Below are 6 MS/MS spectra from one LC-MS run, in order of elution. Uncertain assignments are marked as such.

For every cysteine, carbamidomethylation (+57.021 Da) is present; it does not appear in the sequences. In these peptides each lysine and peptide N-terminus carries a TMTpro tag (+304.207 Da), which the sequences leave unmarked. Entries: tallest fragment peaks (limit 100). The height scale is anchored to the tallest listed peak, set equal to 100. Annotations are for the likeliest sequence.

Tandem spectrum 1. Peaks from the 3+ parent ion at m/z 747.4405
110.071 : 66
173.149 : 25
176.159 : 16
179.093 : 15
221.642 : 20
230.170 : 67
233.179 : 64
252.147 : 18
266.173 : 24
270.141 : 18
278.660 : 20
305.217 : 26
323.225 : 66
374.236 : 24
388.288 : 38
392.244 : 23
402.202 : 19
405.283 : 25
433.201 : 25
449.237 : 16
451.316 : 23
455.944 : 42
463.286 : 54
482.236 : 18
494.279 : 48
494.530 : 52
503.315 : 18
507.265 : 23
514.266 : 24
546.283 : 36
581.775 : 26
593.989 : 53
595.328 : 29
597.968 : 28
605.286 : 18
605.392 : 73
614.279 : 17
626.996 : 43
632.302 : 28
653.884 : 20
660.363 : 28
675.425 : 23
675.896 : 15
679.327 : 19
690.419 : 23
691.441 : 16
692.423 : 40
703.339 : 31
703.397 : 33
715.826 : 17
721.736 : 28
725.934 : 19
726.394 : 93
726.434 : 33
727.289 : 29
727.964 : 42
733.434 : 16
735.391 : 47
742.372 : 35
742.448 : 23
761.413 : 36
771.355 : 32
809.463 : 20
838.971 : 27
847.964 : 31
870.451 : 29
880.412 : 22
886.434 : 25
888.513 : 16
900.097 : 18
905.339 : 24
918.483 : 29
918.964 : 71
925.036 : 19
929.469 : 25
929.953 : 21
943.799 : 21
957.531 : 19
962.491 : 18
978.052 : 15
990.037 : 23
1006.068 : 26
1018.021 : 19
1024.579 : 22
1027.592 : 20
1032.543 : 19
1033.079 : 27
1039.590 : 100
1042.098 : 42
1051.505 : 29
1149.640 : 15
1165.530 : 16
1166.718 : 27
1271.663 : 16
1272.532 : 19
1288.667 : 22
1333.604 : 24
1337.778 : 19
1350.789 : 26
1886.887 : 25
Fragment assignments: y1 = 451.32 | y3 = 605.39 | y4 = 692.42 | y8(2+) = 726.43 | y12(2+) = 925.04 | b1 = 392.24 | b2 = 463.29 | b6 = 918.48 | b7 = 1350.79 | b7(2+) = 675.90 | b10-H2O(2+) = 809.46
Hits:
- SAPTQEKPTSPGK (confidence 90%)
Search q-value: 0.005; Measured neutral mass: 2239.300 Da

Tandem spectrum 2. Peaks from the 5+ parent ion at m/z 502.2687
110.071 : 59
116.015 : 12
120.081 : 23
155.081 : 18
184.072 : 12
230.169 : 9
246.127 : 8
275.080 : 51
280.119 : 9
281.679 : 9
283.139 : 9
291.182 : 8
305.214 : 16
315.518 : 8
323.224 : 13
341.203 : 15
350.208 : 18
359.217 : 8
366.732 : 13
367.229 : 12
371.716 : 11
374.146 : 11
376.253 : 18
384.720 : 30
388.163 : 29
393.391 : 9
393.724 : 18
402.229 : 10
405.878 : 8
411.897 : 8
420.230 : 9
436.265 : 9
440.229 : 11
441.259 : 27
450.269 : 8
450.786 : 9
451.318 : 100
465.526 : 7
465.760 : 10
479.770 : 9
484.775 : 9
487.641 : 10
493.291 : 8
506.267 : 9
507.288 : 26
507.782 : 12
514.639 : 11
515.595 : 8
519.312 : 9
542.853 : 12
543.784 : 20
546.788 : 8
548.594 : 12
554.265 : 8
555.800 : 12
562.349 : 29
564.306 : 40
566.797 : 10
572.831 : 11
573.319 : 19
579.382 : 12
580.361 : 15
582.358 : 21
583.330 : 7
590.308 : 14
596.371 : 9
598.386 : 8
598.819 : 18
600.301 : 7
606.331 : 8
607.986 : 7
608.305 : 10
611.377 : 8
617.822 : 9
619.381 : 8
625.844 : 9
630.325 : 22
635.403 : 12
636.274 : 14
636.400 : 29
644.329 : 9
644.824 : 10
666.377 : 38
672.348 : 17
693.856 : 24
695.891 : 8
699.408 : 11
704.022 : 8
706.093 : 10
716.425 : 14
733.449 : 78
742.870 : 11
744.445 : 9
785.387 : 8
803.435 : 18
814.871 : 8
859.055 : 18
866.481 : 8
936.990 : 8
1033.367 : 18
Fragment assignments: y1 = 451.32 | y2 = 579.38 | y3 = 636.40 | y4 = 733.45 | y4(2+) = 367.23 | b1 = 376.25 | b3 = 562.35 | b4 = 699.41 | b4(2+) = 350.21 | b5(2+) = 393.72 | b6(2+) = 450.27 | b7(2+) = 507.29 | b8(2+) = 564.31 | b9(2+) = 644.33 | b10(2+) = 693.86 | y2-NH3(2+) = 281.68 | y4-NH3 = 716.43 | b4-H2O(2+) = 341.20 | b5-H2O(2+) = 384.72 | b6-H2O(2+) = 441.26 | b8-NH3(2+) = 555.80 | int PGQ = 283.14 | int NCV = 374.15 | int NCL = 388.16 | imm(H) = 110.07 | tag ion = 305.21
Hits:
- AVSHSLNNCVNCLPGQK as its M+1 isotope (confidence 98%)
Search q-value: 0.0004; Measured neutral mass: 2506.307 Da (M+1 peak)

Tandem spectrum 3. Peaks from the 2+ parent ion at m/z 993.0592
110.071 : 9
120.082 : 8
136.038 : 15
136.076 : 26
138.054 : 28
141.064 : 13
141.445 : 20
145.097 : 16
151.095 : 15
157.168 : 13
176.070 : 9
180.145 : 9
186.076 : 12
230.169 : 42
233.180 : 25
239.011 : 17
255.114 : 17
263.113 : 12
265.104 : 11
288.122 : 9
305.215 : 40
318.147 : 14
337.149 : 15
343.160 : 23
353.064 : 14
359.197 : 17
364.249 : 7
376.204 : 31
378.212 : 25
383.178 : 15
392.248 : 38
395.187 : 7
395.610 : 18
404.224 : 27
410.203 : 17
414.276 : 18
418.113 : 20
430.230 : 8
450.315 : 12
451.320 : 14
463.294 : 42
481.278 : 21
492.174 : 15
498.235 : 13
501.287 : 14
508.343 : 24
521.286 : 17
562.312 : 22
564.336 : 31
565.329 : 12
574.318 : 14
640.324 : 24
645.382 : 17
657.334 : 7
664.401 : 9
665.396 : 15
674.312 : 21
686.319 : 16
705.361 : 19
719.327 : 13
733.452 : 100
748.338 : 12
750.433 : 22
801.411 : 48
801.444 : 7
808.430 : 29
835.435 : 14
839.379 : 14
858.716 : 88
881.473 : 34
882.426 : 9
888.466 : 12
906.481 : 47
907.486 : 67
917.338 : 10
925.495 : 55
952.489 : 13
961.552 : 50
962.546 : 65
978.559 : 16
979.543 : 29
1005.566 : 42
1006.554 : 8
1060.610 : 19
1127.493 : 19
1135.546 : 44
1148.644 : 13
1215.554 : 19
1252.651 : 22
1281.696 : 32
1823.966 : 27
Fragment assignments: y1 = 451.32 | y2 = 508.34 | y5 = 733.45 | y7 = 961.55 | y7(2+) = 481.28 | y8 = 1060.61 | b1 = 392.25 | b3 = 564.34 | b5 = 750.43 | y9-H2O(2+) = 565.33 | b4-H2O = 645.38 | b7-H2O = 906.48 | b8-H2O = 1005.57 | a1 = 364.25 | tag ion = 305.22 | b7-H2O+i = 907.49
Hits:
- SATVSSSVPMPAGGK as its M+1 isotope (confidence 99%)
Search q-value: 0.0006; Measured neutral mass: 1984.104 Da (M+1 peak)

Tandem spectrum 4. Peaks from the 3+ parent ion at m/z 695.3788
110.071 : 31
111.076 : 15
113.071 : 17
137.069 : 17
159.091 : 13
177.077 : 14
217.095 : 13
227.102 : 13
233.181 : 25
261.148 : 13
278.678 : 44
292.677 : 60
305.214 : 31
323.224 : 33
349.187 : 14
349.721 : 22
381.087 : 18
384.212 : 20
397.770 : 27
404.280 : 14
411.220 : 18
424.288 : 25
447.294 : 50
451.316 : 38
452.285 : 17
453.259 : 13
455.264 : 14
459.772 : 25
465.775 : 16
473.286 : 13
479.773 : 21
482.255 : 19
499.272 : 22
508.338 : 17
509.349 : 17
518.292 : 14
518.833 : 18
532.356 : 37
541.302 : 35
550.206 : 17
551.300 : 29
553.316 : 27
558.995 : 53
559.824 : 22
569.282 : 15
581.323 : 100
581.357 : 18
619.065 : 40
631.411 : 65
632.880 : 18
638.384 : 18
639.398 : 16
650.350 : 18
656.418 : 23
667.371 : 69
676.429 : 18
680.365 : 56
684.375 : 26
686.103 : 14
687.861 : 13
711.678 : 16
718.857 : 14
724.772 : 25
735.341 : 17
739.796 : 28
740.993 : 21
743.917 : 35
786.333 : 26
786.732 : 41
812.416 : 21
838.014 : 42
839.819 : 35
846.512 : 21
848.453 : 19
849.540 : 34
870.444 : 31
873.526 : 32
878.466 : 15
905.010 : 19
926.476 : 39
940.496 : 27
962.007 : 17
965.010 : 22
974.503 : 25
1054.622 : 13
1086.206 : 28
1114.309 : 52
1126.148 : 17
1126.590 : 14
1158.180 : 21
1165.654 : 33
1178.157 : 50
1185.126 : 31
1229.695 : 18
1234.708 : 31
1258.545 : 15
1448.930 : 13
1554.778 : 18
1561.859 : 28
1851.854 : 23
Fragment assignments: y4 = 553.32 | y6 = 812.42 | b3(2+) = 292.68 | b6(2+) = 479.77 | imm(H) = 110.07 | tag ion = 305.21
Hits:
- AAHIFNEALVCHQIR as its M+1 isotope (confidence 35%)
- something else (confidence 65%)
Measured neutral mass: 2083.115 Da (M+1 peak)

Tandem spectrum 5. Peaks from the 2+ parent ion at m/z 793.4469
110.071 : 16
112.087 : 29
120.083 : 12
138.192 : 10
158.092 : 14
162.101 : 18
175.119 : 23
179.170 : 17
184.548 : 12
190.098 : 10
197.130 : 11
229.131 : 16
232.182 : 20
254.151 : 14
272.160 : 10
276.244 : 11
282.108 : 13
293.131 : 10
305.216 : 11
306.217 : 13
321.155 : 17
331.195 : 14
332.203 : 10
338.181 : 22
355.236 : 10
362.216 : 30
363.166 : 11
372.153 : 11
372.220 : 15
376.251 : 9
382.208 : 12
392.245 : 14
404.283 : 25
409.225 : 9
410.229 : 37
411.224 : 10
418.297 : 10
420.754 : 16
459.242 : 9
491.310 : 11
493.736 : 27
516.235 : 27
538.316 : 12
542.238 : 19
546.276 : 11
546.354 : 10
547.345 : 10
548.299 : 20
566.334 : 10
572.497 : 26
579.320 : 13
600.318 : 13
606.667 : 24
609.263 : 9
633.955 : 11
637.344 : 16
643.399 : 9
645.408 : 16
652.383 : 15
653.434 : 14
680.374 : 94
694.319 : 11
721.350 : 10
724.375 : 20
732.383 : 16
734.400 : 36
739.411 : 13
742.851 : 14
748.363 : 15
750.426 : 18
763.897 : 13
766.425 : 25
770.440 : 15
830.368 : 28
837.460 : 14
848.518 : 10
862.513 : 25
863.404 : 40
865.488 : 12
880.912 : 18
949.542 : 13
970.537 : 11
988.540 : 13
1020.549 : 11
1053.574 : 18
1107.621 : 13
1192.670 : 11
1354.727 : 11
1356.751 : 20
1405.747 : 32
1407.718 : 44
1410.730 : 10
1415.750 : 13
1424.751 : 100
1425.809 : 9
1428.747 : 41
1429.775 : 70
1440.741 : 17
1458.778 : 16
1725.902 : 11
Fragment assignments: y1 = 175.12 | y2 = 338.18 | y3 = 409.23 | y5 = 579.32 | y8 = 862.51 | y9 = 949.54 | y11 = 1107.62 | b1 = 392.25 | b4 = 637.34 | b5 = 724.38 | b6 = 837.46 | y1-NH3 = 158.09 | y2-NH3 = 321.16 | imm(R-NH3) = 112.09
Hits:
- SSASSLGLGLAYR (confidence 90%)
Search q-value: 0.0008; Measured neutral mass: 1584.879 Da

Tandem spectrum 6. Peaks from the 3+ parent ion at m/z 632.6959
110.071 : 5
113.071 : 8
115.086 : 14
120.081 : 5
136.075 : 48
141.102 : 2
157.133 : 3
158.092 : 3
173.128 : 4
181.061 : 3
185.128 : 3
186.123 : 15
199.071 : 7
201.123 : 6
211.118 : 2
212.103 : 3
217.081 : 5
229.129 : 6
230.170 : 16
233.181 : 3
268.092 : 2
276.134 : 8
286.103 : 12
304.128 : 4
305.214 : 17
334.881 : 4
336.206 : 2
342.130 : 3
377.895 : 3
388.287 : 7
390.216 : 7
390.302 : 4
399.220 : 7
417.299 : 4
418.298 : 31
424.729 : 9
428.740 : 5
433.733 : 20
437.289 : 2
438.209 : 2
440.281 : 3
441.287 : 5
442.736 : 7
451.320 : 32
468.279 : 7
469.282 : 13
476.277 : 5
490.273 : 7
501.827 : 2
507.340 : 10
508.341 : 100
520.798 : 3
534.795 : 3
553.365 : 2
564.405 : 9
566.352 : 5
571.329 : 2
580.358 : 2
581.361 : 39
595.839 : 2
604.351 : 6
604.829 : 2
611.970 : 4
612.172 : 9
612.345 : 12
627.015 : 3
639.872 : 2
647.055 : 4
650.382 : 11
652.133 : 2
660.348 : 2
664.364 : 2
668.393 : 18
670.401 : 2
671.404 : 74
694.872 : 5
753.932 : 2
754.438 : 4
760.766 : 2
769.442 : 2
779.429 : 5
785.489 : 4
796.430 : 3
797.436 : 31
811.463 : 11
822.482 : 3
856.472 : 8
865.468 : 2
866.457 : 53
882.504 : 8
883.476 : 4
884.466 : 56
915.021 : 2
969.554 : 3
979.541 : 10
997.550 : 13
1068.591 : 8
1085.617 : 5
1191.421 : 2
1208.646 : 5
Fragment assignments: y1 = 451.32 | y2 = 508.34 | y3 = 671.40 | y3(2+) = 336.21 | b1 = 418.30 | b2 = 581.36 | b3 = 668.39 | b4 = 797.44 | b5 = 884.47 | b6 = 997.55 | b7 = 1068.59 | b3-H2O = 650.38 | b4-H2O = 779.43 | b5-H2O = 866.46 | b6-H2O = 979.54 | a1 = 390.30 | a2 = 553.37 | a4 = 769.44 | a5 = 856.47 | a6 = 969.55 | int LA-CO = 157.13 | int SL-CO = 173.13 | int LA = 185.13 | int SE-H2O = 199.07 | int SL = 201.12 | int SE = 217.08 | imm(Y) = 136.08 | tag ion = 305.21
Hits:
- LYSESLARYGK as its M+1 isotope (confidence 90%)
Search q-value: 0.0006; Measured neutral mass: 1895.066 Da (M+1 peak)

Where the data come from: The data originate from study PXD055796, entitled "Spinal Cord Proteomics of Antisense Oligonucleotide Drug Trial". The biological material was derived from Homo sapiens. Sample conditions: run type: fraction series; material: spinal cord tissue; extract: high-pH reversed-phase peptide fraction; fraction: 05. Proteolysis: trypsin. Spectra were acquired by HCD fragmentation; the instrument was Orbitrap Astral.